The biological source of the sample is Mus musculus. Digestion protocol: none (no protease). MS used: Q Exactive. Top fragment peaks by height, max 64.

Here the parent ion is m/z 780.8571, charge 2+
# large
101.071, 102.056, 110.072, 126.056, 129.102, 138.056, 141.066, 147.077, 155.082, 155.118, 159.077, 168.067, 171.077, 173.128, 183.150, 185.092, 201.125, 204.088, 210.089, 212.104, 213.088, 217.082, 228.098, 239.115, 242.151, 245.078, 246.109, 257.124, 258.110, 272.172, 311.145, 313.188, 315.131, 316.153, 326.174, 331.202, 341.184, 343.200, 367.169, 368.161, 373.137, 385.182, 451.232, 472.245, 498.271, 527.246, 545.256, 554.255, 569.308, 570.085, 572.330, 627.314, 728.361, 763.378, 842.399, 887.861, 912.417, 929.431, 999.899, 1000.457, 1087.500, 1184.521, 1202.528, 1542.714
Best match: ASSIDSASNTELQTH
Confidence in the match: 0.99
Molecular formula: C62H101N19O28
Calculated mass: 1559.7063 Da
Precursor mass error: -4.3 ppm
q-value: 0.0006
From protein: Lipopolysaccharide-responsive and beige-like anchor protein (Lrba, Q9ESE1)
Protein's organism: Mus musculus
Observed mass: 1559.700 Da
Peak annotations:
101.071 → imm. Q
102.056 → imm. E
110.072 → imm. H
141.066 → b2-H2O
159.077 → b2
173.128 → int(SI-CO)
201.125 → int(SI)
228.098 → b3-H2O
239.115 → y2-H2O
242.151 → int(LQ)
246.109 → b3
257.124 → y2
316.153 → int(SID)
341.184 → b4-H2O
343.200 → int(LQT)
367.169 → y3-H2O
368.161 → y3-NH3
385.182 → y3
498.271 → y4
627.314 → y5
728.361 → y6
842.399 → y7
912.417 → y8-NH3
929.431 → y8
1000.457 → y9
1087.500 → y10
1184.521 → y11-H2O
1202.528 → y11